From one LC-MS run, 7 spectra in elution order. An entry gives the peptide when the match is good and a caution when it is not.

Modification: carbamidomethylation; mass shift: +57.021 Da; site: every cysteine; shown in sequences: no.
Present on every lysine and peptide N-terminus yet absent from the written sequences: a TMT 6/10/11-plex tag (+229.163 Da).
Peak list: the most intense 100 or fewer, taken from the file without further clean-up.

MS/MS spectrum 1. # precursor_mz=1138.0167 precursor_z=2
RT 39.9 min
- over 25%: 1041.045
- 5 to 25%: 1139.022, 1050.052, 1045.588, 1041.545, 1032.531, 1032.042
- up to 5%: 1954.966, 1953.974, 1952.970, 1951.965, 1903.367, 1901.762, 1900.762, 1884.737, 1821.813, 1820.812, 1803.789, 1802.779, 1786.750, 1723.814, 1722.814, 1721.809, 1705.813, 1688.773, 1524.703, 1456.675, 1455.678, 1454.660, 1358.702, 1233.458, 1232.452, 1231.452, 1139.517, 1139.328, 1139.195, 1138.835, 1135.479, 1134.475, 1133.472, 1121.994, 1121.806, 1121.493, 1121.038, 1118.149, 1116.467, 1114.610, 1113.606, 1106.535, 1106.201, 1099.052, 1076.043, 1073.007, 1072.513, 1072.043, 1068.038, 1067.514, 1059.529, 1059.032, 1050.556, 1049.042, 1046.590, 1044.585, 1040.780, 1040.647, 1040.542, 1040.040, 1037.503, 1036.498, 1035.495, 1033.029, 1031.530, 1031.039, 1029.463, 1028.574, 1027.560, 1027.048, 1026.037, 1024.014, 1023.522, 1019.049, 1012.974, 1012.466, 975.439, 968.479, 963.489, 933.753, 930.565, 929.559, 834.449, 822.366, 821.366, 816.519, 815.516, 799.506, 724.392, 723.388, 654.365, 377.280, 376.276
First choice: NNKNDS(+79.97)NES(+79.97)YDK (50%) / NNKNDS(+79.97)NESY(+79.97)DK (5%)
The doubt is over which residue is modified.
Peak identities (first sequence):
y1: 376.276
y3: 654.365
y4: 821.366
y7: 1231.452
b3: 815.516
b4: 929.559
b5: 1044.585
b8: 1454.660
y4-H3PO4: 723.388
y7-H3PO4: 1133.472
b6-H3PO4: 1113.606
y1 iso1: 377.280
y4-H3PO4 iso1: 724.392
b3 iso1: 816.519
y4 iso1: 822.366
b6-H3PO4 iso1: 1114.610
y7 iso1: 1232.452
y7 iso2: 1233.458

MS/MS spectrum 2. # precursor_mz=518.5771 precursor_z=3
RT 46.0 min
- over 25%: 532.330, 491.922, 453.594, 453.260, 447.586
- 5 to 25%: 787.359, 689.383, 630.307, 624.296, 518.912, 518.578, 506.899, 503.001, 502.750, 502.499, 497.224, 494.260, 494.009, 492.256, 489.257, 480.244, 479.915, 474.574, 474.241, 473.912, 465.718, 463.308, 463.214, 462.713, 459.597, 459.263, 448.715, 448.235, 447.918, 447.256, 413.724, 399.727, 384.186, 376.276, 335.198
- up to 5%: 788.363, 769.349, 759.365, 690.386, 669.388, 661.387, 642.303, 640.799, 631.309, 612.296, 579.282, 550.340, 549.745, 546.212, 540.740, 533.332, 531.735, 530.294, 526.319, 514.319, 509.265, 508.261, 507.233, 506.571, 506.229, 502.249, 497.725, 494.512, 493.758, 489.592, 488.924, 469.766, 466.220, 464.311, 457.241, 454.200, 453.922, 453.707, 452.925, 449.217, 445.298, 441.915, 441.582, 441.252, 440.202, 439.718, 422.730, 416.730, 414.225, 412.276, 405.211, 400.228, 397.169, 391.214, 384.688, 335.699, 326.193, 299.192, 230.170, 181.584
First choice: S(+79.97)LNYHS(+79.97)SK (98%)
Modifications: phosphorylation on S1 and phosphorylation on S6; Formula: C56[13C]8H104N14[15N]2O24P2; Theoretical neutral mass: 1552.7094 Da; Precursor mass error: +0.1 ppm; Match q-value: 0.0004; Protein's organism: Plasmodium falciparum; Stretches of unproven order: L2-N3
Peak identities:
y1: 376.276
y2: 463.308
y3: 630.307
y4++: 384.186
y5++: 465.718
y7++: 579.282
b1: 397.169
b3: 624.296
b4: 787.359
b5++: 462.713
b6++: 546.212
y2-H2O: 445.298
y3-H3PO4: 532.330
y3-H2O: 612.296
y4-H3PO4: 669.388
y4-H3PO4++: 335.198
y5-H3PO4++: 416.730
y7-H3PO4++: 530.294
b2-H3PO4: 412.276
b3-H3PO4: 526.319
b4-H3PO4: 689.383
b4-H2O: 769.349
b5-H3PO4++: 413.724
b5-H2O++: 453.707
b5-NH3++: 454.200
b6-H3PO4++: 497.224
b7-H3PO4++: 540.740
a4: 759.365
precursor+++: 518.578
cleaved tag: 230.170
y4-H3PO4++ iso1: 335.699
y4++ iso1: 384.688
b5-H3PO4++ iso1: 414.225
b5++ iso1: 463.214
y2 iso1: 464.311
y5++ iso1: 466.220
b6-H3PO4++ iso1: 497.725
precursor+++ iso1: 518.912
y3-H3PO4 iso1: 533.332
y3 iso1: 631.309
b4-H3PO4 iso1: 690.386
b4 iso1: 788.363

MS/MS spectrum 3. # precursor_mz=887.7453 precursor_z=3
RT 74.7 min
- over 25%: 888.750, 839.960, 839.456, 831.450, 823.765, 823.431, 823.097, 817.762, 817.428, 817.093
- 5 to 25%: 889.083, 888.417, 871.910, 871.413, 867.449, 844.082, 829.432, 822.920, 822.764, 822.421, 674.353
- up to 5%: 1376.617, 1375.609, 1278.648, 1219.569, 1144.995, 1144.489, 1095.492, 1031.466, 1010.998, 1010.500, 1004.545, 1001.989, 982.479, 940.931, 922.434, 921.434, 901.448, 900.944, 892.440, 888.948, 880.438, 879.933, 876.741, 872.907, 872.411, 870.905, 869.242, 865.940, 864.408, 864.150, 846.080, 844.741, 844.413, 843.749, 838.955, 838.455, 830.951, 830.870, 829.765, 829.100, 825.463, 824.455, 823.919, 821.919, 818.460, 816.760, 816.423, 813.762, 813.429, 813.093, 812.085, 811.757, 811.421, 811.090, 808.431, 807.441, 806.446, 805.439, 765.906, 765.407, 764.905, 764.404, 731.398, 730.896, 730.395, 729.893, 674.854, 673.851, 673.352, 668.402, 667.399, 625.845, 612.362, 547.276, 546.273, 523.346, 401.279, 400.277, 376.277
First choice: NSDINVTTRDLS(+79.97)DSS(+79.97)YQK (60%) / NSDINVTTRDLS(+79.97)DS(+79.97)SYQK (25%)
The doubt is over which residue is modified.
Protein's organism: Plasmodium falciparum
Peak identities (first sequence):
y1: 376.277
y3: 667.399
y5: 921.434
b3: 546.273
b10++: 673.352
b11++: 729.893
b13++: 870.905
b12-H3PO4++: 764.404
b13-H3PO4++: 821.919
b3 iso1: 547.276
y3 iso1: 668.402
b10++ iso1: 673.851
b10++ iso2: 674.353
b10++ iso3: 674.854
b11++ iso1: 730.395

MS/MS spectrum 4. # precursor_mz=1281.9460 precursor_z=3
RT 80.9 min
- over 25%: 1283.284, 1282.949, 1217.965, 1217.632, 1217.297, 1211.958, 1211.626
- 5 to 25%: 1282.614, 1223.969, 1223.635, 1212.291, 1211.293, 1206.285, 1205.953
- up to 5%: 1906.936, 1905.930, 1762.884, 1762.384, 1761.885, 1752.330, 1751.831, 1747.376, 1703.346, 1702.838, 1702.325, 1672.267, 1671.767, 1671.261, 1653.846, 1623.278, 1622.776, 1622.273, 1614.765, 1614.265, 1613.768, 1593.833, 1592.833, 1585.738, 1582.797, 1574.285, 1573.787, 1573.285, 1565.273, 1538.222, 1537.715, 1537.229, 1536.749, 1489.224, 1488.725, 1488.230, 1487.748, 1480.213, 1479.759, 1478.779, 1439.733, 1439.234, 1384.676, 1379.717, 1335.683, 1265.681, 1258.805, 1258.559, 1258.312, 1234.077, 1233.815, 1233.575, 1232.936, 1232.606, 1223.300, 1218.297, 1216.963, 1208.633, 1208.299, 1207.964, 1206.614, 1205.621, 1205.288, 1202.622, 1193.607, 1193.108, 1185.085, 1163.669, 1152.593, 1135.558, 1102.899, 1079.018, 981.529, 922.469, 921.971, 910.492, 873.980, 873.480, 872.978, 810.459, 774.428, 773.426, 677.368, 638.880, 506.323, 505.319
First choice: DVITNHAGNINVNS(+79.97)ENGS(+79.97)NVEIKEGDEK (40%) / DVIT(+79.97)NHAGNINVNSENGS(+79.97)NVEIKEGDEK (15%)
The doubt is over which residue is modified.
Peak identities (first sequence):
y2: 505.319
y4: 677.368
y6: 1163.669
y7++: 638.880
y12++: 921.971
y17++: 1233.575
y12-H3PO4++: 872.978
y2 iso1: 506.323
y12-H3PO4++ iso1: 873.480
y12-H3PO4++ iso2: 873.980
y12++ iso1: 922.469

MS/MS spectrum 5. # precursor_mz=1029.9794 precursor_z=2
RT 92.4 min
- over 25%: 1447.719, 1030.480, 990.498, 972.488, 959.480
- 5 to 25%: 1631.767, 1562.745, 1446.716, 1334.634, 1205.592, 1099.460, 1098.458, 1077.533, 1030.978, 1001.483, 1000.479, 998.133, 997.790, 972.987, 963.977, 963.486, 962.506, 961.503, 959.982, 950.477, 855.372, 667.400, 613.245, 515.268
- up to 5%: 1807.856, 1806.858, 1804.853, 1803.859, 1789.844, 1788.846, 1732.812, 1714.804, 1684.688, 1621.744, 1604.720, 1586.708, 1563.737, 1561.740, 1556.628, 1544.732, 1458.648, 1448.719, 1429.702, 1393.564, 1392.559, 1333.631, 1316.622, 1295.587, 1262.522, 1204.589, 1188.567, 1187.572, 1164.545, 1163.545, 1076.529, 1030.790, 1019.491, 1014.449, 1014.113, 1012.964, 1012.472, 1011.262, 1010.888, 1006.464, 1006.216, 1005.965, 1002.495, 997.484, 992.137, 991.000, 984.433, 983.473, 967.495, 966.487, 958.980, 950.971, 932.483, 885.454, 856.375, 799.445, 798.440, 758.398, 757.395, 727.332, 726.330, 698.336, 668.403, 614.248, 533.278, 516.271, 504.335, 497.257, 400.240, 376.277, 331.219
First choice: TS(+79.97)DIEQDYMYQK (98%)
Modifications: phosphorylation on S2; Formula: C81[13C]8H138N17[15N]2O32PS; Theoretical neutral mass: 2057.9423 Da; Precursor mass error: +1.0 ppm; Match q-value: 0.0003; Protein's organism: Plasmodium falciparum; Stretches of unproven order: none
Peak identities:
y1: 376.277
y2: 504.335
y3: 667.400
y4: 798.440
y5: 961.503
y6: 1076.529
y7: 1204.589
y8: 1333.631
y9: 1446.716
y10: 1561.740
b1: 331.219
b3: 613.245
b4: 726.330
b5: 855.372
b7: 1098.458
b9: 1392.559
y7-NH3: 1187.572
y9-NH3: 1429.702
b2-H3PO4: 400.240
b3-H3PO4: 515.268
b5-H3PO4: 757.395
b6-H3PO4: 885.454
b7-H3PO4: 1000.479
b8-H3PO4: 1163.545
a4: 698.336
b3-H3PO4 iso1: 516.271
b3 iso1: 614.248
y3 iso1: 668.403
b4 iso1: 727.332
b5-H3PO4 iso1: 758.398
y4 iso1: 799.445
b5 iso1: 856.375
y5 iso1: 962.506
b7-H3PO4 iso1: 1001.483
b7-H3PO4 iso2: 1002.495
b7 iso1: 1099.460
b8-H3PO4 iso1: 1164.545
y7-NH3 iso1: 1188.567

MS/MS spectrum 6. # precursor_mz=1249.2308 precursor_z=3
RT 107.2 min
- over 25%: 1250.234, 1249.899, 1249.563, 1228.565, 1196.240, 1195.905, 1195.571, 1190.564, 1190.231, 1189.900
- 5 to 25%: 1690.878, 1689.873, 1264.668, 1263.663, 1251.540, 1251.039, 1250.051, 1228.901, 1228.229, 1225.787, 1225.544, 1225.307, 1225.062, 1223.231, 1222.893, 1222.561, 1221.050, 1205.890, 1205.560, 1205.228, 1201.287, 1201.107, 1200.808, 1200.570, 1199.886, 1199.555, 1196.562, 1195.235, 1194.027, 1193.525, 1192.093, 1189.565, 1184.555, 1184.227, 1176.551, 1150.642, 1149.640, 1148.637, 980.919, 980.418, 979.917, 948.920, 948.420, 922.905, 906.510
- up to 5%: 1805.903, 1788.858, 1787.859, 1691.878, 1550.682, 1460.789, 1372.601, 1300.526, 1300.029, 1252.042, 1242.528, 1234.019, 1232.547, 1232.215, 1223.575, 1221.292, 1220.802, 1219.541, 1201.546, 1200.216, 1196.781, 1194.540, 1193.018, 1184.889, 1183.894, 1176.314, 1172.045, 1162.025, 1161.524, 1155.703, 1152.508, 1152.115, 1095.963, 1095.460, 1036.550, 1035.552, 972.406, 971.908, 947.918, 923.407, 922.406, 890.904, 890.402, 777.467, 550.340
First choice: NNNNNNSFYNM(+15.99)RDDTELT(+79.97)DIEENISSK (80%) / NNNNNNSFYNM(+15.99)RDDT(+79.97)ELTDIEENISSK (5%)
The doubt is over which residue is modified.
Protein's organism: Plasmodium falciparum
Peak identities (first sequence):
y3: 550.340
y5: 777.467
y6: 906.510
y7: 1035.552
y8: 1148.637
y9: 1263.663
y13: 1787.859
b13++: 922.406
b14++: 979.917
y13-H3PO4: 1689.873
b18-H3PO4++: 1193.018
b13++ iso1: 922.905
b13++ iso2: 923.407
b14++ iso1: 980.418
b14++ iso2: 980.919
y7 iso1: 1036.550
y8 iso1: 1149.640
y8 iso2: 1150.642
b18-H3PO4++ iso1: 1193.525
b18-H3PO4++ iso2: 1194.027
y9 iso1: 1264.668
y13-H3PO4 iso1: 1690.878
y13-H3PO4 iso2: 1691.878
y13 iso1: 1788.858

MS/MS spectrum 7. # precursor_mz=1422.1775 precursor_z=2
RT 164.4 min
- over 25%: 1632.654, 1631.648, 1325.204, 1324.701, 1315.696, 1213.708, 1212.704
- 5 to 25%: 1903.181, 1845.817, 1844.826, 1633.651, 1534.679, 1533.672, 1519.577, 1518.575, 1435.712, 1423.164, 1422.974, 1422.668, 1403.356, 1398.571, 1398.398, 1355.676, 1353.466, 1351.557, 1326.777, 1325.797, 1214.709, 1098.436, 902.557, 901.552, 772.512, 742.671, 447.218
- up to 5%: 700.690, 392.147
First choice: S(+79.97)VSFSS(+79.97)EEEFIPVDEPVSLK (15%) / S(+79.97)VSFS(+79.97)SEEEFIPVDEPVSLK (15%) / S(+79.97)VS(+79.97)FSSEEEFIPVDEPVSLK (10%) / SVSFS(+79.97)S(+79.97)EEEFIPVDEPVSLK (5%)
The doubt is over which residue is modified.
Peak identities (first sequence):
y5: 772.512
y6: 901.552
y9: 1212.704
y10: 1325.797
b10: 1518.575
b11: 1631.648
b9-H2O: 1353.466
b11-H3PO4: 1533.672
b14-H3PO4: 1844.826
y6 iso1: 902.557
y9 iso1: 1213.708
y9 iso2: 1214.709
b10 iso1: 1519.577
b11-H3PO4 iso1: 1534.679
b11 iso1: 1632.654
b11 iso2: 1633.651
b14-H3PO4 iso1: 1845.817

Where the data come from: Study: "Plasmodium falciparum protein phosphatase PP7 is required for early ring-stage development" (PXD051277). organism=Plasmodium falciparum 3D7. Conditions of this sample: strain: 3D7 DiCre PP7-HA:loxP; material: schizonts (saponin-lysed parasite pellet); medium: RPMI 1640 with Albumax II in human erythrocytes; extract: SMOAC phosphopeptide enrichment, basic reversed-phase fractionation; tmt channels: vehicle (DMSO) vs rapamycin-induced PP7 disruption, 5 each; fraction: fraction 4. Proteolysis was carried out with trypsin. The instrument in this experiment was Orbitrap Eclipse; ions were fragmented by CID.